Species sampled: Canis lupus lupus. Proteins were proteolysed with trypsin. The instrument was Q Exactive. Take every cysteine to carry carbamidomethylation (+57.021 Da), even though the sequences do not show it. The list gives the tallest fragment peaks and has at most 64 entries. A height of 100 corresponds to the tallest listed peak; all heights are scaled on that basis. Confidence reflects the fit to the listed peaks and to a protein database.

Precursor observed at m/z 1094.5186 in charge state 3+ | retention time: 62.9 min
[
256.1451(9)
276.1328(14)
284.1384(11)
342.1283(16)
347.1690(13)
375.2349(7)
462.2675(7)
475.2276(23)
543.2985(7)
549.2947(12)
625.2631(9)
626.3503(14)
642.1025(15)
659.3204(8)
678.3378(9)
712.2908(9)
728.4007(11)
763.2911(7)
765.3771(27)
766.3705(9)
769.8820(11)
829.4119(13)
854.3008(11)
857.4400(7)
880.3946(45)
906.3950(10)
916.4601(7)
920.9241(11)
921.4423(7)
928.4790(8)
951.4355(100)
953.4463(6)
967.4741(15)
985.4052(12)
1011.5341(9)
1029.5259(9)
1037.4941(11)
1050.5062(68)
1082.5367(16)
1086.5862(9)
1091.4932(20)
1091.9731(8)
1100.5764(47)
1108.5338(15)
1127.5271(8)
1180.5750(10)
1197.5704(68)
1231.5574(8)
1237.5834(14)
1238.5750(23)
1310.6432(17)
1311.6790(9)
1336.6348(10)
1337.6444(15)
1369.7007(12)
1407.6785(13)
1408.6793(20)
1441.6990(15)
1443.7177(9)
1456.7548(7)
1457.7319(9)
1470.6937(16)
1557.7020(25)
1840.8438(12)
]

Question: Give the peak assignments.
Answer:
y3: 375.2349
y4: 462.2675
y5: 549.2947
y6: 678.3378
y7: 765.3771
y8: 880.3946
y9: 951.4355
y10: 1050.5062
y11: 1197.5704
y12: 1310.6432
y13: 1470.6937
y14: 1557.7020
y16: 1840.8438
y16²⁺: 920.9241
y19²⁺: 1091.4932
b3: 276.1328
b4: 347.1690
b5: 475.2276
b7: 659.3204
b9: 829.4119
b10: 916.4601
b11: 1029.5259
b12: 1100.5764
b15: 1441.6990
b11-H2O: 1011.5341
internal PW-CO: 256.1451
internal PW: 284.1384
internal PED: 342.1283
internal PEDPW: 625.2631
internal PEDPWS: 712.2908

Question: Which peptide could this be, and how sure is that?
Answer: AGFAQPSGLSLAPEDPWSCLFVADSESSTVR 0.99

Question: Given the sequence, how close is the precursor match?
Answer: The expected m/z is 1094.5188, making the error -0.2 ppm.

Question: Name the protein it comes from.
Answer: NHL repeat-containing protein 2 (NHLRC2, A0A8C0TGP3), residues 553 to 583.

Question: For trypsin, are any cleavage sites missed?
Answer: No missed sites.